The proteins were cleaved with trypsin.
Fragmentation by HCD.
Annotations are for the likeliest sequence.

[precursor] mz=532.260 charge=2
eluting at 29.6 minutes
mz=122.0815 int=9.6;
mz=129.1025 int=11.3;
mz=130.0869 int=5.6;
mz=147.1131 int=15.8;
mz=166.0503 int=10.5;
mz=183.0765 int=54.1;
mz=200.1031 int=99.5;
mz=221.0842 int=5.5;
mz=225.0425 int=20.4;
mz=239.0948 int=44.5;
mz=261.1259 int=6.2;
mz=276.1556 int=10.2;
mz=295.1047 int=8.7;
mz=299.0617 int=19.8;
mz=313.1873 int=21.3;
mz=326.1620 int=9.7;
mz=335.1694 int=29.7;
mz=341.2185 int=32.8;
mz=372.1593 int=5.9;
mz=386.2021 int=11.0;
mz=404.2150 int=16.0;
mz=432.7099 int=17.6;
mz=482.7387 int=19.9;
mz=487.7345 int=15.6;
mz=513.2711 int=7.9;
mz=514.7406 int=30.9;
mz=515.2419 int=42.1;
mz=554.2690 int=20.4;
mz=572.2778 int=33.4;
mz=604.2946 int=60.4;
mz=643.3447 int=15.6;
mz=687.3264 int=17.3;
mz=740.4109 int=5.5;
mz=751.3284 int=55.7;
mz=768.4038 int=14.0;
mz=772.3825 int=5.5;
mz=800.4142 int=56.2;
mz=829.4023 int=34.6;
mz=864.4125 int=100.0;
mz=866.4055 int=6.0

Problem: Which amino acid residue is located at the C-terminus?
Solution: Lysine, K.

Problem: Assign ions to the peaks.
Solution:
129.1025	y1-H2O
130.0869	y1-NH3
147.1131	y1
183.0765	b2-NH3
200.1031	b2
261.1259	internal LM[+15.9949]
276.1556	y2
313.1873	b3
386.2021	y3-H2O
404.2150	y3
432.7099	y7^2+
487.7345	y8-H2O^2+
515.2419	y4-H2O
604.2946	y5
687.3264	y6-CH4SO
751.3284	y6
800.4142	y7-CH4SO
864.4125	y7

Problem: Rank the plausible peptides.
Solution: AQLM[+15.9949]AEQEK
How sure: confident, 99%

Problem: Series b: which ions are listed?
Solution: b2 and b3.

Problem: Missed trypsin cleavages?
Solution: No missed cleavages.

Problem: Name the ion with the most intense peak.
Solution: Peak at m/z 864.4125, assigned y7: the last 7 residues (LMAEQEK), charge 1+.